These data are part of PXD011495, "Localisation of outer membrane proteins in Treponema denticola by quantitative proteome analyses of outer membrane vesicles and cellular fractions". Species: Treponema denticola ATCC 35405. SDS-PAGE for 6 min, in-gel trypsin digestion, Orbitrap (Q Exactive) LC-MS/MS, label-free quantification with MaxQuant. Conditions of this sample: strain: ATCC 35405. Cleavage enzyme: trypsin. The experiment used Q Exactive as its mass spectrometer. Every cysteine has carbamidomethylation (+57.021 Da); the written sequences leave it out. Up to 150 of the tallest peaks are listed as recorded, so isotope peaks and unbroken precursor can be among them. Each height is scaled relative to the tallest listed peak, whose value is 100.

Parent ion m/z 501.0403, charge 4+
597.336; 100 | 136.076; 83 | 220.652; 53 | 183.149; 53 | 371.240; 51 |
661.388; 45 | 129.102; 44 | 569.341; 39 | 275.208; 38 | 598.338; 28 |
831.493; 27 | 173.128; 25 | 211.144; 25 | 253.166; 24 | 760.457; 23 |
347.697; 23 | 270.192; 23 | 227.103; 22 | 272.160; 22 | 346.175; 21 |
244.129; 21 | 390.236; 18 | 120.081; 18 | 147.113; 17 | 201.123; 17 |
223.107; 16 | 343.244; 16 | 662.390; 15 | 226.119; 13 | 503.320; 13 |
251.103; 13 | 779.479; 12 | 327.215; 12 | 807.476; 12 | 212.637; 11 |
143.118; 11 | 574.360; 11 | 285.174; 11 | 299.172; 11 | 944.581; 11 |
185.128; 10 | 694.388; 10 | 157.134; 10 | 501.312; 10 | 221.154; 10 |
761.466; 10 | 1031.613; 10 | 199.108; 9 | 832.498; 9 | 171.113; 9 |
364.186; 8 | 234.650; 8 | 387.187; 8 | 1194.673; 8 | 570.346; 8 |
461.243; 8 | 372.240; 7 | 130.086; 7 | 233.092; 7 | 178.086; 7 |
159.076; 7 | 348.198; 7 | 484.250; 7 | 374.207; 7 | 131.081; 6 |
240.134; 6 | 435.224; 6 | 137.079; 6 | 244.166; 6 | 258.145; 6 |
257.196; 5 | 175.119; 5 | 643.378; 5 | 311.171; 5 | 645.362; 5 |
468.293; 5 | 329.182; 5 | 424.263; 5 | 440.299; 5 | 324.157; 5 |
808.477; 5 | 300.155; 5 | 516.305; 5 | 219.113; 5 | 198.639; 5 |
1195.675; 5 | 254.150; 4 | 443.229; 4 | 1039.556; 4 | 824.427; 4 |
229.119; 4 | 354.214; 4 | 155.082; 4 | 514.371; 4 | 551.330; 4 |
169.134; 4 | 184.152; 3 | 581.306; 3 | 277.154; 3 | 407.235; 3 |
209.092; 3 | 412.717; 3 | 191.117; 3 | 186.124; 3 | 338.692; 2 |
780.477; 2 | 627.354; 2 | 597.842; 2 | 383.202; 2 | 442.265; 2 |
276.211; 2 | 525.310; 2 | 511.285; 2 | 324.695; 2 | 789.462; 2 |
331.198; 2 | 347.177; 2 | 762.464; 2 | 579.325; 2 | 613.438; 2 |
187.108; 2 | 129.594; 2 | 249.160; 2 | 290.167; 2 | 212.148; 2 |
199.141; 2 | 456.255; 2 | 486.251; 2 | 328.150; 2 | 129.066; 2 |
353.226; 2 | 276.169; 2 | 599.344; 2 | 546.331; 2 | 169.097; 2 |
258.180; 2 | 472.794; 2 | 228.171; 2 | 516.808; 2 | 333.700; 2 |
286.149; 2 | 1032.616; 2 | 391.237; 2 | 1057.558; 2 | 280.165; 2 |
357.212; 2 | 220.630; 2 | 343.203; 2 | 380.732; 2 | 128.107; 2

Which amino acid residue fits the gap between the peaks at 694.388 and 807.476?
Delta = 113.088; match: leucine or isoleucine (L/I) (residue mass 113.084).

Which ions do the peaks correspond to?
129.102 is y1-H2O | 129.594 is y2-NH3 2+ | 130.086 is y1-NH3 | 131.081 is internal SA-CO | 136.076 is Imm-Y | 137.079 is Imm-Y M+1 | 143.118 is internal AV-CO | 147.113 is y1 | 157.134 is internal LA-CO | 159.076 is internal SA | 171.113 is internal AV | 173.128 is internal SL-CO | 183.149 is internal PI-CO | 184.152 is internal PI-CO M+1 | 185.128 is internal LA | 186.124 is b3 2+ | 187.108 is y3-NH3 2+ | 199.108 is internal TP | 201.123 is internal SL | 209.092 is internal PE-H2O | 211.144 is internal PI | 212.148 is internal PI M+1 | 223.107 is internal YS-CO | 227.103 is internal PE | 229.119 is internal ID | 233.092 is internal YS-H2O | 234.650 is b4 2+ | 240.134 is internal AVS-H2O | 244.129 is internal DK | 249.160 is internal IY-CO | 251.103 is internal YS | 253.166 is b2-NH3 | 254.150 is internal SLA-H2O | 257.196 is y2-H2O | 258.145 is internal AVS | 258.180 is y2-NH3 | 270.192 is b2 | 272.160 is internal SLA | 275.208 is y2 | 276.211 is y2 M+1 | 277.154 is internal IY | 290.167 is b5-H2O 2+ | 299.172 is b5 2+ | 300.155 is internal AID | 324.157 is internal PEP | 328.150 is internal TPE | 329.182 is internal AVSA | 331.198 is y6 2+ | 338.692 is b6-H2O 2+ | 343.244 is a3 | 346.175 is internal IYS-H2O | 347.177 is internal IYS-H2O M+1 | 347.697 is b6 2+ | 348.198 is b6 2+ M+1 | 353.226 is b3-H2O | 354.214 is b3-NH3 | 357.212 is internal IDK | 364.186 is internal IYS | 371.240 is b3 | 372.240 is b3 M+1 | 374.207 is internal PIY | 380.732 is y7 2+ | 387.187 is internal SAID | 390.236 is y3 | 391.237 is y3 M+1 | 435.224 is internal YSLA | 440.299 is a4 | 461.243 is internal PIYS | 468.293 is b4 | 472.794 is y9 2+ | 484.250 is internal RTPE | 503.320 is y4 | 516.305 is y10 2+ | 516.808 is y10 2+ M+1 | 569.341 is a5 | 570.346 is a5 M+1 | 574.360 is y5 | 579.325 is b5-H2O | 597.336 is b5 | 598.338 is b5 M+1 | 599.344 is b5 M+2 | 643.378 is y6-H2O | 645.362 is internal PIYSLA | 661.388 is y6 | 662.390 is y6 M+1 | 694.388 is b6 | 760.457 is y7 | 761.466 is y7 M+1 | 762.464 is y7 M+2 | 779.479 is a7 | 780.477 is a7 M+1 | 789.462 is b7-H2O | 807.476 is b7 | 808.477 is b7 M+1 | 831.493 is y8 | 832.498 is y8 M+1 | 944.581 is y9 | 1031.613 is y10 | 1032.616 is y10 M+1 | 1039.556 is b9-H2O | 1057.558 is b9 | 1194.673 is y11 | 1195.675 is y11 M+1

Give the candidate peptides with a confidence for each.
LRTPEPIYSLAVSAIDKK
Est. probability: 99%

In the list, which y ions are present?
y1, y2, y3, y4, y5, y6, y7, y8, y9, y10 and y11.